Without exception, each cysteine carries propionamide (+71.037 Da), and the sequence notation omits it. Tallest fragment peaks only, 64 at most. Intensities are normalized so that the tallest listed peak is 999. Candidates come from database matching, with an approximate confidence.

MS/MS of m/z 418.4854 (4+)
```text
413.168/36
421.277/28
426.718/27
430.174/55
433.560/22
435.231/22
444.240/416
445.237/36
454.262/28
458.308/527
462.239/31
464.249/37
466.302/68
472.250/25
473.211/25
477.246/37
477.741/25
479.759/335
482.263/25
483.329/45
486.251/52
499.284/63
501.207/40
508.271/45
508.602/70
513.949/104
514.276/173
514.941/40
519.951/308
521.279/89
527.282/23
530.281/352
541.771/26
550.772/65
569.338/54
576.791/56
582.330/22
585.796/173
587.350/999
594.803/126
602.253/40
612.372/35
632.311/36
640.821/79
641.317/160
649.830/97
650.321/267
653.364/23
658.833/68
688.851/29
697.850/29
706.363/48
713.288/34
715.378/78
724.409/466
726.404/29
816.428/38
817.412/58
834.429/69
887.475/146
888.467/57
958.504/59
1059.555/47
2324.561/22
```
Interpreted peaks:
430.174,int(YHE)
435.231,y7-H2O^2
444.240,y7^2
458.308,y4
466.302,b4-NH3
473.211,int(TAYH)
479.759,y8^2
483.329,b4
499.284,int(KLQE)
501.207,int(AYHE)
519.951,y13^3
521.279,y9-H2O^2
530.281,y9^2
569.338,y5-H2O
585.796,y10-H2O^2
587.350,y5
594.803,y10^2
612.372,b5
649.830,y11-H2O^2
650.321,y11-NH3^2
658.833,y11^2
706.363,y12-H2O^2
715.378,y12^2
724.409,y6
887.475,y7
958.504,y8
1059.555,y9
Candidate: LKLQETAYHELVAR (confidence 99%)
Calculated monoisotopic mass: 1669.9152 Da
Precursor mass error: -1.6 ppm
Intensity explained: 74%
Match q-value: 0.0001
Protein's organism: Mus musculus
Precursor neutral mass: 1669.912 Da
Stretches of unproven order: L11-R14

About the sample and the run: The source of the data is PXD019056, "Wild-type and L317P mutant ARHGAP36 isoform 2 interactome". Organism(s): Mus musculus. Experimental condition: strain: NIH-3T3; material: fibroblast cells; treatment: retroviral transduction of ARHGAP36-LAP; time: 24 hours after transduction; medium: DMEM with 10% calf serum; extract: LAP tandem affinity purification (anti-GFP and S-protein beads), on-bead digest. The peptides result from digestion with trypsin.